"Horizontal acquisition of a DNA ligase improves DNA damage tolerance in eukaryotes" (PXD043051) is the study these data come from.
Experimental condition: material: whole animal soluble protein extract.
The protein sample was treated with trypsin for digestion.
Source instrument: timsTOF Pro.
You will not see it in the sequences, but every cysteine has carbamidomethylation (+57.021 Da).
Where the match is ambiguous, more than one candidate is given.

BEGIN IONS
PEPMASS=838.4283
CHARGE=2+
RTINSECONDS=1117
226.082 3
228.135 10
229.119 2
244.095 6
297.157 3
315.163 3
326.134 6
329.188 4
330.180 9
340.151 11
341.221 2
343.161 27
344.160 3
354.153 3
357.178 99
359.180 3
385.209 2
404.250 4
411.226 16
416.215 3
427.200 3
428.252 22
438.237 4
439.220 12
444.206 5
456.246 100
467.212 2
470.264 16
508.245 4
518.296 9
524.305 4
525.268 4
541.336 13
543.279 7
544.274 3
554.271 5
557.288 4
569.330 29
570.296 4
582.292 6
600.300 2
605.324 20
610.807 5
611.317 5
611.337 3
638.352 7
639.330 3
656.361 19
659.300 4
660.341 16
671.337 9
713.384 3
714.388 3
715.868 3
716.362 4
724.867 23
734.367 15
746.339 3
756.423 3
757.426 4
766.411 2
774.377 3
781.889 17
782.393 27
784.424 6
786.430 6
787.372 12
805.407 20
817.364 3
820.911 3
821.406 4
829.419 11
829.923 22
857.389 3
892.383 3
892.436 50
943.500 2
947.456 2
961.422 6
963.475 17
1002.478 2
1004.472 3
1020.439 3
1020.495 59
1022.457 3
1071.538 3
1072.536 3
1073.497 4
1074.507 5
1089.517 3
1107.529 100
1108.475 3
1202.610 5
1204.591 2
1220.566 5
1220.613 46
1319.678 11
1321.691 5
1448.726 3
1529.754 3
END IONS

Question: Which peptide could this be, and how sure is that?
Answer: INEVISGSSAEANKEK (0.98)

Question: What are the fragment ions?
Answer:
1107.529,y(11)
456.246,b(4)
357.178,b(3)
1020.495,y(10)
1220.613,y(12)
569.330,b(5)
782.393,y(15)(2+) isotope
343.161,NEV internal
724.867,y(14)(2+)
428.252,a(4)
829.923,prec-NH3(2+)
656.361,b(6)
963.475,y(9)
781.889,y(15)(2+)
660.341,y(13)(2+)
541.336,a(5)
439.220,b(4)-NH3
829.419,prec-H2O(2+)
340.151,b(3)-NH3
1319.678,y(13)
228.135,b(2)
518.296,y(4)
638.352,b(6)-H2O
244.095,NE internal
1202.610,y(12)-H2O
610.807,y(12)(2+)
554.271,y(11)(2+)
404.250,y(3)
438.237,b(4)-H2O
1089.517,y(11)-H2O
1448.726,y(14)
1529.754,b(15)
715.868,y(14)-H2O(2+)
713.384,b(7)
639.330,b(6)-NH3
226.082,NE-H2O internal
1002.478,y(10)-H2O
229.119,EV internal

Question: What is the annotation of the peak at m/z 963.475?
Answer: At m/z 963.475: y(9), corresponding to the last 9 residues (SSAEANKEK), charge 1+.

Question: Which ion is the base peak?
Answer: The m/z 1107.529 peak is y(11), meaning the last 11 residues (SGSSAEANKEK), charge 1+.

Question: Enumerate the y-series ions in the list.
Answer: y3, y4, y9, y10, y11, y12, y13, y14 and y15.

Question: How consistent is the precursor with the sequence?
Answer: The error is -0.2 ppm, given a calculated m/z of 838.4285.